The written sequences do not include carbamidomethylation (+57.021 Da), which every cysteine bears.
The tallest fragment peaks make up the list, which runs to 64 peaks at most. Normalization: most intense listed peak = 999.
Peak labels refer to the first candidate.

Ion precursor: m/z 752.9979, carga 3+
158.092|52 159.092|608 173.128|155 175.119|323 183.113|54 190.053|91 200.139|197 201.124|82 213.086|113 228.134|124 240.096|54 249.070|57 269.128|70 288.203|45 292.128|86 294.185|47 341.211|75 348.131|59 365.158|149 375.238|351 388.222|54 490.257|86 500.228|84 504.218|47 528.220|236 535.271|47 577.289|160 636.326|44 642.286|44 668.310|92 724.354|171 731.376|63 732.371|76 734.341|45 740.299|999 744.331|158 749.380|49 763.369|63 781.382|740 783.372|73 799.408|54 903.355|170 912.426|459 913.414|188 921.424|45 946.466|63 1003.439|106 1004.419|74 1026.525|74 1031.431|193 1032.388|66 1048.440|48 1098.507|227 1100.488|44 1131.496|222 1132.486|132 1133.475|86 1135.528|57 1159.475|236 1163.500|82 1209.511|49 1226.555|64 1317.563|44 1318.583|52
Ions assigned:
- y1 +R, 175.119
- y2 +I, 288.203
- y3 +S, 375.238
- y4 +D, 490.257
- y5 +S, 577.289
- y6 +F, 724.354
- y7 +G, 781.382
- y8 +M, 912.426
- y9 +W, 1098.507
- y10 +Q, 1226.555
- b3 +RGE[Cation:Na], 365.158
- b4 +Y, 528.220
- b6 +PD, 740.299
- b7 +Y, 903.355
- b8 +Q, 1031.431
- b9 +Q, 1159.475
- y1-NH3, 158.092
- y7-H2O, 763.369
- b3-NH3, 348.131
- internal SI-CO, 173.128
- internal SI-H2O, 183.113
- internal SI, 201.124
- internal PD, 213.086
- internal YQ, 292.128
- imm. W, 159.092
Leading candidate: RGEYPDYQQWMGFSDSIR + a sodium ion in place of a proton (+21.982 Da) (site open)
Confidence: highly likely, 90%
Next best: none close

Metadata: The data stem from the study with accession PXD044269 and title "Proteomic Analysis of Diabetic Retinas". The biological material was derived from Mus musculus. The sample: strain: C57BL/6J; material: retina; extract: global proteome (no glycan enrichment). Digestion protease: trypsin. Instrument used: LTQ Orbitrap Velos. Fragmentation used: HCD.